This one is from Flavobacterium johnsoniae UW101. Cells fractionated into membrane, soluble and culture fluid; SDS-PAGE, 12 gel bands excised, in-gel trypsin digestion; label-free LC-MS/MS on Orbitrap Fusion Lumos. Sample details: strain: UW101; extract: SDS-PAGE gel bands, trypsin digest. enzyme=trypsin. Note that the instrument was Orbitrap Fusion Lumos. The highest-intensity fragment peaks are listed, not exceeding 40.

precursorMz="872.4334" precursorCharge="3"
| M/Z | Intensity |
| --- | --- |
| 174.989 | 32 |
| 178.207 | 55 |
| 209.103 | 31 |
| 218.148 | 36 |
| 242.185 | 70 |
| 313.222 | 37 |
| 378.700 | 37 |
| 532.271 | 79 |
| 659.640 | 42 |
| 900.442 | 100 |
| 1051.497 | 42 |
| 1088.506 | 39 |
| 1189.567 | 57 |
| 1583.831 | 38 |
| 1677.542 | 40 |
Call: LKASDIEYINAHATSTPVGDANEAK (prob. 0.90)
Mods: none
Elemental formula: C112H179N31O41
Precursor mass error: -3.5 ppm
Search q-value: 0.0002
Source protein: 3-oxoacyl-[acyl-carrier-protein] synthase 1 (Fjoh_1106, A5FKY0)
Organism: Flavobacterium johnsoniae
Order not fixed by the main ion series: L1-K2, S4-A13, T14-T16, P17-D20, A21-E23, A24-K25
Peak annotations:
* 218.148 = y2
* 532.271 = y5
* 900.442 = y9
* 1189.567 = y12
* 242.185 = b2
* 313.222 = b3
* 209.103 = int. AH